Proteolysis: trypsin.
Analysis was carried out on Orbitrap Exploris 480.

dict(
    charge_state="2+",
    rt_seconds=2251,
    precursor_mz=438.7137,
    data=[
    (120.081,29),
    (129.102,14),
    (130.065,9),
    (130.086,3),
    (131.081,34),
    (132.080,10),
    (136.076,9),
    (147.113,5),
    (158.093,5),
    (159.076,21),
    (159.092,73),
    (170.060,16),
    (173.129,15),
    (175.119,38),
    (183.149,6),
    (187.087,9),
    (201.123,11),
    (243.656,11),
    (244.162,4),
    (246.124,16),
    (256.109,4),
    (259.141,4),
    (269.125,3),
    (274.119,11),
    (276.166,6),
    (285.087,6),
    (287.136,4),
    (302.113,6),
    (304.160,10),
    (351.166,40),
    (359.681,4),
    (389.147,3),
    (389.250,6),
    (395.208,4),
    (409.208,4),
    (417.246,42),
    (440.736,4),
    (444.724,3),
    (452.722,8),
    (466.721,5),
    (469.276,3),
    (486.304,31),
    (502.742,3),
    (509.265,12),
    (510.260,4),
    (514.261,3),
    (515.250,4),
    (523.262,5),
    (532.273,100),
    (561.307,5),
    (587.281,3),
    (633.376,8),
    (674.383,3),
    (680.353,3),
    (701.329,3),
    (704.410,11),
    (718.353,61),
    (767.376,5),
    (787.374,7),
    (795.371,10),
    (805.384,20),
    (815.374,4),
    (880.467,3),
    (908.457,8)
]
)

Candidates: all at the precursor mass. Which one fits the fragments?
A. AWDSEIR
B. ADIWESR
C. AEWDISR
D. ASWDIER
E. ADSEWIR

Option D, ASWDIER.

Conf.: 0.99
What each peak is:
532.27 → y(4)
159.09 → Imm-W
718.35 → y(5)
417.25 → y(3)
351.17 → y(5)-NH3++
175.12 → y(1)
131.08 → a(2)
159.08 → b(2)
805.38 → y(6)
246.12 → int SW-CO
274.12 → int SW
304.16 → y(2)
787.37 → y(6)-H2O
302.11 → int WD
158.09 → y(1)-NH3
515.25 → y(4)-NH3
287.14 → y(2)-NH3
359.68 → y(5)++
256.11 → int SW-H2O
514.26 → y(4)-H2O
701.33 → y(5)-NH3
389.15 → int SWD